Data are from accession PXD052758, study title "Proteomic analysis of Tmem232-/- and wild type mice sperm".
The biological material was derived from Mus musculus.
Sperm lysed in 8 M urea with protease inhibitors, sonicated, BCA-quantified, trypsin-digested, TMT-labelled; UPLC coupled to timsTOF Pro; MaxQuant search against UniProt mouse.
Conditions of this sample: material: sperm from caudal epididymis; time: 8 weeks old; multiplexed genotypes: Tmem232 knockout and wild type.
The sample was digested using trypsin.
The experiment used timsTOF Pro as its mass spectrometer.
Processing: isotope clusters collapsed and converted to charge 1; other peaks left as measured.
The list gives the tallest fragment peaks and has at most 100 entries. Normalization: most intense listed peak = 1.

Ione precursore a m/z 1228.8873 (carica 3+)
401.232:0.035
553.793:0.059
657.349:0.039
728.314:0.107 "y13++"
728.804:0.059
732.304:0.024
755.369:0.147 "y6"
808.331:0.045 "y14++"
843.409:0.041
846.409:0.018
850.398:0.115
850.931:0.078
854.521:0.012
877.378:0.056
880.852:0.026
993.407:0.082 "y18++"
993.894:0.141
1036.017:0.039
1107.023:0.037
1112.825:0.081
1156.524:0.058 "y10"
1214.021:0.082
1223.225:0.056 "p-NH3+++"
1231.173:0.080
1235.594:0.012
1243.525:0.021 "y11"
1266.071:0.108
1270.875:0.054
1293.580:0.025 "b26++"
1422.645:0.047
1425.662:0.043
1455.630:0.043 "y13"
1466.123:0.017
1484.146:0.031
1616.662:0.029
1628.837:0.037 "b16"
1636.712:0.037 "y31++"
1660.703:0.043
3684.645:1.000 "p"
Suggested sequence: AELVC[+57.0215]LSGPHPVPEAAAPEGSC[+57.0215]PDSGPC[+57.0215]SPEEQPR, 90%
Mass error: +3.0 ppm | Intensity explained: 54% | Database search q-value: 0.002 | Protein match: Esterase OVCA2 (Ovca2, Q9D7E3) | Protein positions: 37-71 | Protein's organism: Mus musculus | Precursor neutral mass: 3683.640 Da | Order not shown by the fragments: A1-V4, C5-A16, P18-S21, P23-D24, P27-S29, P30-R35